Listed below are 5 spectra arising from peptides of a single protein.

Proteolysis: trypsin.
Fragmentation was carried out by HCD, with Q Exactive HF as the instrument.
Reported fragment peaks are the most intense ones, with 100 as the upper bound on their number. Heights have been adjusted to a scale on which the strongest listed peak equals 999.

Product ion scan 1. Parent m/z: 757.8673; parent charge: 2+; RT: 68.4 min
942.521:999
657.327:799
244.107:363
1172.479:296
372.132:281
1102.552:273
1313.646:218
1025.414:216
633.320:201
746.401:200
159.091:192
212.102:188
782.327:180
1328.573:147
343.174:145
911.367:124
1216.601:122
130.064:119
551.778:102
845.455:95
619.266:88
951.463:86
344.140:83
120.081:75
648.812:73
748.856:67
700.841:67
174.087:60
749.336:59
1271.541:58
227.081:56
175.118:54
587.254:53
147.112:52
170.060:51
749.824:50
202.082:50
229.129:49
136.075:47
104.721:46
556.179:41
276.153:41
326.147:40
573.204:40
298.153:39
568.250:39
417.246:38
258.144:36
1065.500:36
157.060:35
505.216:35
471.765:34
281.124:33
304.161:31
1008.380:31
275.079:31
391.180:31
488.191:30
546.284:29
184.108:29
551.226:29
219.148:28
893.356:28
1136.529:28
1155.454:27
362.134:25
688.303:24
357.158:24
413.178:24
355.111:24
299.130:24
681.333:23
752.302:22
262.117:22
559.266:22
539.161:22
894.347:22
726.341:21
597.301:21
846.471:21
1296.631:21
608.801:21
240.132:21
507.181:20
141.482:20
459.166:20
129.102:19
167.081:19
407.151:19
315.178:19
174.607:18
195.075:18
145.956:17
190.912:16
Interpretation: NSPNC(+57.02)PVLSELER
Est. probability: 99%
Labelled peaks: {"174.087": "a(2)", "175.118": "y(1)", "184.108": "internal PN-CO", "202.082": "b(2)", "212.102": "internal PN", "275.079": "internal NC(+57.02)", "281.124": "b(3)-H2O", "299.130": "b(3)", "304.161": "y(2)", "357.158": "internal C(+57.02)PV", "372.132": "internal PNC(+57.02)", "413.178": "b(4)", "417.246": "y(3)", "459.166": "internal SPNC(+57.02)", "471.765": "y(8)^2", "546.284": "y(4)", "551.778": "y(9)^2", "556.179": "b(5)-NH3", "568.250": "internal PNC(+57.02)PV", "573.204": "b(5)", "608.801": "y(10)^2", "633.320": "y(5)", "648.812": "y(11)-NH3^2", "657.327": "y(11)^2", "681.333": "internal PNC(+57.02)PVL", "700.841": "y(12)^2", "746.401": "y(6)", "748.856": "prec-H2O^2", "752.302": "b(7)-NH3", "942.521": "y(8)", "1102.552": "y(9)", "1216.601": "y(10)", "1296.631": "y(11)-NH3", "1313.646": "y(11)"}

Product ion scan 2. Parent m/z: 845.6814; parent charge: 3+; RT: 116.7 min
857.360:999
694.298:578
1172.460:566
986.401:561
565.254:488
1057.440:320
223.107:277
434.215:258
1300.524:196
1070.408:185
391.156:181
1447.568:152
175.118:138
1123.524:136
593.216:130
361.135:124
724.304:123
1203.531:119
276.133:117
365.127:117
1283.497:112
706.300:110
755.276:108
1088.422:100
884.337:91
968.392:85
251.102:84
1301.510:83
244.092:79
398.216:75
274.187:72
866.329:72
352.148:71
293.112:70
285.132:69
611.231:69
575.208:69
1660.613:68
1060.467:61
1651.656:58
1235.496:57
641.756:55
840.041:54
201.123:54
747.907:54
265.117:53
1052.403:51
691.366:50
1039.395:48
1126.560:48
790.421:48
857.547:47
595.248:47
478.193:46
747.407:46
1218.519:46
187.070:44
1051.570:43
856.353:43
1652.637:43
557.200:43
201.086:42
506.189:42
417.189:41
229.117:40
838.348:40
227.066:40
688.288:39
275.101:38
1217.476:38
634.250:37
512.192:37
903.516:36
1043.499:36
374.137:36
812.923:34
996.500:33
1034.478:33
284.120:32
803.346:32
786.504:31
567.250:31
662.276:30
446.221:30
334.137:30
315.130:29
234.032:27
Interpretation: SYTGSDIC(+57.02)GFFQDAEYEMC(+57.02)VR
Est. probability: 99%
Labelled peaks: {"175.118": "y(1)", "187.070": "internal DA", "201.086": "internal AE", "201.123": "internal DI-CO", "223.107": "a(2)", "229.117": "internal DI", "244.092": "internal QD", "251.102": "b(2)", "265.117": "internal YT", "274.187": "y(2)", "275.101": "internal EY-H2O", "276.133": "internal FQ", "293.112": "internal EY", "315.130": "internal QDA", "334.137": "b(3)-H2O", "352.148": "b(3)", "361.135": "internal TGSD", "365.127": "internal C(+57.02)GF", "391.156": "b(4)-H2O", "417.189": "y(3)-NH3", "434.215": "y(3)", "478.193": "b(5)-H2O", "512.192": "internal C(+57.02)GFF", "565.254": "y(4)", "593.216": "b(6)-H2O", "611.231": "b(6)", "641.756": "y(10)-H2O^2", "694.298": "y(5)", "706.300": "b(7)-H2O", "724.304": "b(7)", "857.360": "y(6)", "866.329": "b(8)-H2O", "884.337": "b(8)", "968.392": "y(7)-H2O", "986.401": "y(7)", "1057.440": "y(8)", "1070.408": "b(10)-H2O", "1088.422": "b(10)", "1172.460": "y(9)", "1217.476": "b(11)-H2O", "1235.496": "b(11)", "1283.497": "y(10)-NH3", "1300.524": "y(10)", "1651.656": "y(13)"}

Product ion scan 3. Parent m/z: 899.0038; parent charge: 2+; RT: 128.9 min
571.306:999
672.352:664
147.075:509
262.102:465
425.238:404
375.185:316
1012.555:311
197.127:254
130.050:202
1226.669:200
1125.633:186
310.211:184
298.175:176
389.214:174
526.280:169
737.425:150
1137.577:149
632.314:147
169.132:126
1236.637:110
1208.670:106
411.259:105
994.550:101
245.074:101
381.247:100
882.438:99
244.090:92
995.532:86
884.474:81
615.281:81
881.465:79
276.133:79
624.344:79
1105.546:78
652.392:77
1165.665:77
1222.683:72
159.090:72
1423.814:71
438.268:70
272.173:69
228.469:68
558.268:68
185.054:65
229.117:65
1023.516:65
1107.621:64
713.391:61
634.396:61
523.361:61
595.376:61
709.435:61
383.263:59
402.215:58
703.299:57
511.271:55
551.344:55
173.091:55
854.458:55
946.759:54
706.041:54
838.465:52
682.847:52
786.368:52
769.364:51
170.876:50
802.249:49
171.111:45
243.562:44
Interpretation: QFLWGPGLLITPVLDQ
Est. probability: 99%
Labelled peaks: {"130.050": "y(1)-NH3", "147.075": "y(1)", "159.090": "imm(W)", "169.132": "internal PV-CO", "171.111": "internal GL", "197.127": "internal PV", "229.117": "internal LD", "244.090": "y(2)-H2O", "245.074": "y(2)-NH3", "262.102": "y(2)", "276.133": "b(2)", "298.175": "internal TPV", "310.211": "internal PVL", "375.185": "y(3)", "381.247": "internal PGLL", "389.214": "b(3)", "411.259": "internal ITPV", "425.238": "internal PVLD", "558.268": "b(4)-NH3", "571.306": "y(5)", "595.376": "internal PGLLIT", "615.281": "b(5)-NH3", "632.314": "b(5)", "672.352": "y(6)", "769.364": "b(7)-NH3", "881.465": "b(8)-H2O", "882.438": "b(8)-NH3", "994.550": "b(9)-H2O", "995.532": "b(9)-NH3", "1012.555": "b(9)", "1107.621": "b(10)-H2O", "1125.633": "b(10)", "1165.665": "y(11)", "1208.670": "b(11)-H2O", "1222.683": "y(12)", "1226.669": "b(11)"}

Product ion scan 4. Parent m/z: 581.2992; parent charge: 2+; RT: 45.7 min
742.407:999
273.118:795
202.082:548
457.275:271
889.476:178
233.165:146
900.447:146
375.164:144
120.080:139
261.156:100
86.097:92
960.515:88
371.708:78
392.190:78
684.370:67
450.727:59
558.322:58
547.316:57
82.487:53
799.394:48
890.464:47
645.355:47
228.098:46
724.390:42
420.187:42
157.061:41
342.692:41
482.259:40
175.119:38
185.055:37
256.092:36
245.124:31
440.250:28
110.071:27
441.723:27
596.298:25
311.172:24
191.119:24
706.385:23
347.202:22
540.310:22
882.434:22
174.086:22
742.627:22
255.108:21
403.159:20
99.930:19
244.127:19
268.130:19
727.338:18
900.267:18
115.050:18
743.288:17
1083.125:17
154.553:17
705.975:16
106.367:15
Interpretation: SNAFPSTPVNK
Est. probability: 99%
Labelled peaks: {"120.080": "imm(F)", "174.086": "a(2)", "185.055": "b(2)-NH3", "202.082": "b(2)", "244.127": "y(2)-NH3", "245.124": "a(3)", "255.108": "b(3)-H2O", "256.092": "b(3)-NH3", "261.156": "y(2)", "273.118": "b(3)", "311.172": "internal PVN", "371.708": "y(7)^2", "392.190": "a(4)", "403.159": "b(4)-NH3", "420.187": "b(4)", "440.250": "y(4)-NH3", "457.275": "y(4)", "482.259": "internal PSTPV", "540.310": "y(5)-H2O", "558.322": "y(5)", "645.355": "y(6)", "724.390": "y(7)-H2O", "742.407": "y(7)", "889.476": "y(8)", "960.515": "y(9)"}

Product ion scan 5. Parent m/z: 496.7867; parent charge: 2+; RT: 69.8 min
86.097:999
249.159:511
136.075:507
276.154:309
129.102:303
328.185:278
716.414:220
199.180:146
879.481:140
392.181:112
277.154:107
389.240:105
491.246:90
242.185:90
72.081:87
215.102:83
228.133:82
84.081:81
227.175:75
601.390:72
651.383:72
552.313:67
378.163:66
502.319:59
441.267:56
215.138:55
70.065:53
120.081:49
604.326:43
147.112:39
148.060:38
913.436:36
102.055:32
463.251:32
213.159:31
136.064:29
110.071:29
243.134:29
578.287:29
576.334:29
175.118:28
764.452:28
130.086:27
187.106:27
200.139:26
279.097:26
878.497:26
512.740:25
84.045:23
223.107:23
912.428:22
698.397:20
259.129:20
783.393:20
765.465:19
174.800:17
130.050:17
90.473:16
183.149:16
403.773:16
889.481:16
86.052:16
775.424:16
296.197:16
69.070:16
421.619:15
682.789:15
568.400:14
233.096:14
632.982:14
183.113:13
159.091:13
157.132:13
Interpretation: LYDVLIKE
Est. probability: 99%
Labelled peaks: {"72.081": "imm(V)", "84.045": "imm(E-H2O)", "84.081": "imm(K-NH3)", "86.097": "imm(L/I)", "102.055": "imm(E)", "130.050": "y(1)-H2O", "136.075": "imm(Y)", "148.060": "y(1)", "187.106": "internal DV-CO", "199.180": "internal LI-CO", "213.159": "internal VL", "215.102": "internal DV", "227.175": "internal LI", "242.185": "internal IK", "249.159": "a(2)", "259.129": "y(2)-NH3", "276.154": "y(2)", "277.154": "b(2)", "279.097": "internal YD", "328.185": "internal DVL", "378.163": "internal YDV", "389.240": "y(3)", "392.181": "b(3)", "441.267": "internal DVLI", "463.251": "a(4)", "491.246": "b(4)", "502.319": "y(4)", "576.334": "a(5)", "601.390": "y(5)", "604.326": "b(5)", "698.397": "y(6)-H2O", "716.414": "y(6)", "879.481": "y(7)"}

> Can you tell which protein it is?
Sucrase-isomaltase, intestinal (Mgam, A0A571BF69, Mus musculus).